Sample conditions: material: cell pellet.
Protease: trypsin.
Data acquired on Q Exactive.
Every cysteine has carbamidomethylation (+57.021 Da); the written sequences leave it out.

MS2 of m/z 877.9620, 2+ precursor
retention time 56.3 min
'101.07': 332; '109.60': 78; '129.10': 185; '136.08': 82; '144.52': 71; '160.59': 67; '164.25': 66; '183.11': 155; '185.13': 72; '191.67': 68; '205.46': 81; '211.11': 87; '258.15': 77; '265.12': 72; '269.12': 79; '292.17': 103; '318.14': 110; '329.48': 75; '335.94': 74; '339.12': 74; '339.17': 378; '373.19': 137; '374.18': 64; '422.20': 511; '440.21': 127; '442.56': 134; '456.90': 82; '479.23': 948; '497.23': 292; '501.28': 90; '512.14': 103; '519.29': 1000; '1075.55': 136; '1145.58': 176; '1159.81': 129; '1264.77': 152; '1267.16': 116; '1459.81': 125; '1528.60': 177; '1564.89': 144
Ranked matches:
  [Gln->pyro-Glu]-QVQTGIATYYKPFQK: 90%
Mods: cyclisation to pyroglutamate on the N-terminus
Precursor error: +3.1 ppm
Bonds covered: 5 of 14
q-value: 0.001
From protein: Uncharacterized protein (HMPREF9195_01512, A0AA87NTU1)
Protein positions: 406-420
Observed mass: 1753.909 Da
Order taken from the database: Q1-V2, I6-K11, P12-K15
Assigned peaks: 519.29 is y4, 479.23 is b5-H2O, 422.20 is b4-H2O, 339.17 is b3, 101.07 is imm. Q, 497.23 is b5, 129.10 is y1-H2O, 183.11 is a2, 373.19 is internal PFQ, 440.21 is b4, 292.17 is internal YK, 501.28 is y4-H2O, 211.11 is b2, 136.08 is imm. Y, 258.15 is y2-NH3, 265.12 is internal TY, 185.13 is internal IA